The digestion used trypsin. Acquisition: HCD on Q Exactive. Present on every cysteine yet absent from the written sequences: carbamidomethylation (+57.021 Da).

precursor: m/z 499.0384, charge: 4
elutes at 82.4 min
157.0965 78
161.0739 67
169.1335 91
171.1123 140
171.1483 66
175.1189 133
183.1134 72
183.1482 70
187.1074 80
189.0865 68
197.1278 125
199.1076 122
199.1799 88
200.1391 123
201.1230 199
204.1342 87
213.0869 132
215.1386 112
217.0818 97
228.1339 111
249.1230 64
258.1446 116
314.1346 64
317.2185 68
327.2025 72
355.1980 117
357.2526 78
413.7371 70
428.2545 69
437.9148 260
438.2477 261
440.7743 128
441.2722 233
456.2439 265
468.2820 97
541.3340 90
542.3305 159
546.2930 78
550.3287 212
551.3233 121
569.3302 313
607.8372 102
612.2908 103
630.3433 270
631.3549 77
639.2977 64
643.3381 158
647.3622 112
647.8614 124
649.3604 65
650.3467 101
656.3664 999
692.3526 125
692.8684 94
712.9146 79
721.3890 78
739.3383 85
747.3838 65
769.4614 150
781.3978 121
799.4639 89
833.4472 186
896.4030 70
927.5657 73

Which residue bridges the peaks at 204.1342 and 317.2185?
Spacing 113.0843 -> leucine or isoleucine (L/I), residue mass 113.0841.

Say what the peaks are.
204.1342 → y2 +GK
317.2185 → y3 +L
542.3305 → y5 +PQ
799.4639 → y7 +EK
927.5657 → y8 +K
550.3287 → y10(2+) +TA
607.8372 → y11(2+) +D
656.3664 → y12(2+) +P
437.9148 → y12(3+)
712.9146 → y13(2+) +I
769.4614 → y14(2+) +I
199.1076 → b2 +TP
456.2439 → b5 +SGI
569.3302 → b6 +I
187.1074 → y2-NH3
428.2545 → y4-NH3
327.2025 → y6-NH3(2+)
647.3622 → y12-H2O(2+)
647.8614 → y12-NH3(2+)
551.3233 → b6-H2O
171.1123 → a2
258.1446 → a3
541.3340 → a6
189.0865 → internal DT-CO
200.1391 → internal AK
213.0869 → internal PD
217.0818 → internal DT
314.1346 → internal PDT
355.1980 → internal EKP
468.2820 → internal PSGII
438.2477 → y12(3+) 13C

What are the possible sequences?
TPSGIIIPDTAKEKPQLGK - very high, 99%

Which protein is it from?
Co-chaperonin GroES (groES, O67942), residues 22 to 40.

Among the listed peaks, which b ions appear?
b2, b5 and b6.